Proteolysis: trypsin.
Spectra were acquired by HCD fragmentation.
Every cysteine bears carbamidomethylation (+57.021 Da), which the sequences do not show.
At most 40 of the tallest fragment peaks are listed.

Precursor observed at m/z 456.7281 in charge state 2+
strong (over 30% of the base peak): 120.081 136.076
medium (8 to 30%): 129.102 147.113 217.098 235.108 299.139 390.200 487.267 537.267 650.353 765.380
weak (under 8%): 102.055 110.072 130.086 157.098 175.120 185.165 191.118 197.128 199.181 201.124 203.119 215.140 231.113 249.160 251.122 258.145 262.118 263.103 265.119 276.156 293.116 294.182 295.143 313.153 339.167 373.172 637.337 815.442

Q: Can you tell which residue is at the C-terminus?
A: Residue: lysine (K).

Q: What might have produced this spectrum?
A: FDLFNEK
Estimated confidence: 99%

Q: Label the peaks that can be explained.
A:
* 120.081 = immonium F
* 650.353 = y5
* 765.380 = y6
* 129.102 = y1-18
* 235.108 = a2
* 147.113 = y1
* 537.267 = y4
* 390.200 = y3
* 130.086 = y1-17
* 263.103 = b2
* 276.156 = y2
* 102.055 = immonium E
* 262.118 = internal FN
* 373.172 = y3-17
* 258.145 = y2-18

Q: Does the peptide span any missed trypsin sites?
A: No, none.

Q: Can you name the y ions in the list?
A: y1, y2, y3, y4, y5 and y6.

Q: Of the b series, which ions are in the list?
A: b2.